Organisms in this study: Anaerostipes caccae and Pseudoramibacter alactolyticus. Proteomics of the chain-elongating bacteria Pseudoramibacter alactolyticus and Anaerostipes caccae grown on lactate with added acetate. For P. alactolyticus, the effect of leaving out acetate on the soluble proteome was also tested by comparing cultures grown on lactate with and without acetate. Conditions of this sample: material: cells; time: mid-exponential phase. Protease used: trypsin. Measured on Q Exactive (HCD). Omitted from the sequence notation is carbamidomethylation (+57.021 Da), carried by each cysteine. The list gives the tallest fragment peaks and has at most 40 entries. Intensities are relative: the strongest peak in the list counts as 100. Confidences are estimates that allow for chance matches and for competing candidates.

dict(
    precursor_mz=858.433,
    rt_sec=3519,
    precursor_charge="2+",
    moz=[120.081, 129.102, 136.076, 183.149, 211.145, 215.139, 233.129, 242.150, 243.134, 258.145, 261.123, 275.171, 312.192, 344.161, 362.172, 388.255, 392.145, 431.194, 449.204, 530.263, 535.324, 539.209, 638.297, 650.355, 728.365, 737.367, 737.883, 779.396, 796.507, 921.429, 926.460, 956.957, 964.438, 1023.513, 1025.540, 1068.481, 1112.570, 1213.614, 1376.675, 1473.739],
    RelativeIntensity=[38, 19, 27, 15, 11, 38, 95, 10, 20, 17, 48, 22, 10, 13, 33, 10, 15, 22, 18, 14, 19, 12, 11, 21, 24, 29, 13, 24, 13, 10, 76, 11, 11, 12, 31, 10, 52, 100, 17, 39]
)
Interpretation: IEPYTSVFEDFIQK [0.99]
PTMs: none | Elemental formula: C81H118N16O25 | Matched intensity: 84% | Precursor neutral mass: 1714.851 Da
Ions assigned: 120.081: imm. F | 129.102: y1-18 | 136.076: imm. Y | 215.139: a2 | 233.129: PY-28 internal | 242.150: IQ internal | 243.134: b2 | 258.145: y2-17 | 261.123: PY internal | 275.171: y2 | 312.192: a3 | 344.161: PYT-18 internal | 362.172: PYT internal | 388.255: y3 | 392.145: FED internal | 449.204: PYTS internal | 535.324: y4 | 650.355: y5 | 728.365: y12-18^2 | 737.367: y12^2 | 779.396: y6 | 926.460: y7 | 1025.540: y8 | 1112.570: y9 | 1213.614: y10 | 1376.675: y11 | 1473.739: y12